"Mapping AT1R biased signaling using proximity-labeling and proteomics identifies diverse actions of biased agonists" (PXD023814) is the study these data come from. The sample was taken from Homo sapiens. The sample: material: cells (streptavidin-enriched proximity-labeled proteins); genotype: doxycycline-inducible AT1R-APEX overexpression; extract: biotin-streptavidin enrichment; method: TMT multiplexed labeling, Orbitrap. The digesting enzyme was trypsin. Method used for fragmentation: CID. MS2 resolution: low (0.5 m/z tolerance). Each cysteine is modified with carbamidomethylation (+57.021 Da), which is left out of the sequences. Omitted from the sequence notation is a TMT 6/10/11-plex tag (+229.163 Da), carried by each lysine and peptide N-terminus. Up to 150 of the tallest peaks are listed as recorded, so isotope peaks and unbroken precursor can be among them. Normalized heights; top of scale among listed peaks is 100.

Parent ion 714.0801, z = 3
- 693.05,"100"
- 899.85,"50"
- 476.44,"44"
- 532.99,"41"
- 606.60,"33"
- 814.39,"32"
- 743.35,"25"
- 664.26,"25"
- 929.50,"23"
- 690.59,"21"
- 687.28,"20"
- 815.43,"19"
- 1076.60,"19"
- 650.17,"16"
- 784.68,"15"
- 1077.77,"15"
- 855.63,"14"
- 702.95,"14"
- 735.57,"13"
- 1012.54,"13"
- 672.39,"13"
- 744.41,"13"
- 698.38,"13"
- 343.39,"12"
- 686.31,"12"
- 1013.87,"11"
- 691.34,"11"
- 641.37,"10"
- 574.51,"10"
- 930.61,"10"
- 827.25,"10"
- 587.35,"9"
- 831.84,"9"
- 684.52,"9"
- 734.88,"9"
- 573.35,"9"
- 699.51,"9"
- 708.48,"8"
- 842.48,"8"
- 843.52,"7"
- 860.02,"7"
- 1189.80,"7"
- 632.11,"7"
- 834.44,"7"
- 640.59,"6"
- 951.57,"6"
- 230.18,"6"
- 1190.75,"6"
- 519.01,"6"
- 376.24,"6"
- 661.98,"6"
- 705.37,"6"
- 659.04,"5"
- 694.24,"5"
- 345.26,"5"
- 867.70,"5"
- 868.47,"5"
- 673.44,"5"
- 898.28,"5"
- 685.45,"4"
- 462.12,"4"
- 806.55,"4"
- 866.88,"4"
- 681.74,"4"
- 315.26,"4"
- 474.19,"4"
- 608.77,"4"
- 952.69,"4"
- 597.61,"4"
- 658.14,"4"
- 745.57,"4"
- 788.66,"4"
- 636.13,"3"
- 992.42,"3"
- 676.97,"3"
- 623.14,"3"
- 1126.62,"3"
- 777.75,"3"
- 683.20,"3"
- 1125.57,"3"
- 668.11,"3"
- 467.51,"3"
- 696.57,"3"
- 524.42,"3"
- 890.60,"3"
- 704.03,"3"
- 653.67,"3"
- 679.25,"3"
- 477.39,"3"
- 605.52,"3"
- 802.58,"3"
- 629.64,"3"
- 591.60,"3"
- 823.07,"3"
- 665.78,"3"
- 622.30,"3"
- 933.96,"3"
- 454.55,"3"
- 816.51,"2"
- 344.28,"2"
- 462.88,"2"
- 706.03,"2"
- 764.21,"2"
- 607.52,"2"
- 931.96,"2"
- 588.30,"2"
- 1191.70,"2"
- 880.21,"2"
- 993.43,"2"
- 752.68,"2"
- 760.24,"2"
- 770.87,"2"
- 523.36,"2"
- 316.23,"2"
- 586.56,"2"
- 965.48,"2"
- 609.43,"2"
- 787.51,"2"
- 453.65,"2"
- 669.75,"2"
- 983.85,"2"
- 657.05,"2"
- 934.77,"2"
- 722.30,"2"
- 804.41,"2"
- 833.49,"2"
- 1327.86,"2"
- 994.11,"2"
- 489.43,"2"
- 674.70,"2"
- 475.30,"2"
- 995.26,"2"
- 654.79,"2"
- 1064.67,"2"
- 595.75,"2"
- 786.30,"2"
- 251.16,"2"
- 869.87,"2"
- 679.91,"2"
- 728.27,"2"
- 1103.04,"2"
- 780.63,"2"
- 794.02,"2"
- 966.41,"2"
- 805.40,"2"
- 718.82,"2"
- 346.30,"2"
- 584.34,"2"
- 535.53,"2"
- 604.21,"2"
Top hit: IPFVQHLM[Oxidation]SVAVVEAVR (99%)
PTMs: oxidation on M8
Intensity explained: 46%
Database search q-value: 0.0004
Species: Homo sapiens
Precursor neutral mass: 2139.218 Da
Fragment ions: 315.26 a1; 343.39 b1; 345.26 y3; 474.19 y4; 475.30 y4 iso1; 476.44 b6^2; 532.99 b7^2; 573.35 y5; 587.35 b3; 588.30 b3 iso1; 606.60 b8^2; 650.17 b9^2; 664.26 y12^2; 672.39 y6; 673.44 y6 iso1; 686.31 b4; 690.59 b10-H2O^2; 734.88 b11^2; 743.35 y7; 744.41 y7 iso1; 784.68 b12^2; 814.39 b5; 815.43 b5 iso1; 842.48 y8; 899.85 y16^2; 929.50 y9; 930.61 y9 iso1; 951.57 b6; 952.69 b6 iso1; 1076.60 y10; 1077.77 y10 iso1